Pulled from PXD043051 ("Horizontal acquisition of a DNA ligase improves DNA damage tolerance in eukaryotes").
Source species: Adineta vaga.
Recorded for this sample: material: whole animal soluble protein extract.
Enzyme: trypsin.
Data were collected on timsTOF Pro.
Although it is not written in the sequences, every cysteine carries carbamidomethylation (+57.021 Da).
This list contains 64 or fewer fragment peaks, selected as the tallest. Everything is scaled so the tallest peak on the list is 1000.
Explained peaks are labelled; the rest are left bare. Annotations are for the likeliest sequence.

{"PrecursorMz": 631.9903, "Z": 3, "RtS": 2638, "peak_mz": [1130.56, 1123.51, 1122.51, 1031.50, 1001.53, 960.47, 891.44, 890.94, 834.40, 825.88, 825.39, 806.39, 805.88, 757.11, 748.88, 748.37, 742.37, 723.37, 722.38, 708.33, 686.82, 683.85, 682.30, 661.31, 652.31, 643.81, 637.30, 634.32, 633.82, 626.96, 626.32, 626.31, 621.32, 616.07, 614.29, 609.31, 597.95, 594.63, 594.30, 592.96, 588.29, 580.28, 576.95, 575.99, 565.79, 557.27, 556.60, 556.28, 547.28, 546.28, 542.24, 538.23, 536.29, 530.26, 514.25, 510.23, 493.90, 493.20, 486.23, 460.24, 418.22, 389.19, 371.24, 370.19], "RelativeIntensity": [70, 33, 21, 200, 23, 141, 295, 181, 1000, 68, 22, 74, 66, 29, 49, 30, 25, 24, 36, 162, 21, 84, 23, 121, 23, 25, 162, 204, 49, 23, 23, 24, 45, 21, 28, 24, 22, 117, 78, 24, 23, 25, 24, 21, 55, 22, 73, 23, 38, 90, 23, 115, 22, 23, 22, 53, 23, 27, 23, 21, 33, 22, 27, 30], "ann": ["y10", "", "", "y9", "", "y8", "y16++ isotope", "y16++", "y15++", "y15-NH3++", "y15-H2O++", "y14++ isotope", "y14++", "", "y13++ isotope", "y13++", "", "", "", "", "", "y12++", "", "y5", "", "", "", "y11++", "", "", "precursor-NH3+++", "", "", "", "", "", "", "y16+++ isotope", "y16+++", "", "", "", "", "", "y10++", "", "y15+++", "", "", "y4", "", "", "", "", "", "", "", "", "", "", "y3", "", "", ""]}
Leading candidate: LIGDEVHVAGNKDQWGR [99%]
Elemental formula: C82H128N26O26
Monoisotopic mass: 1892.9493 Da
Matched intensity: 68%
Cleavages seen: 12 of 16
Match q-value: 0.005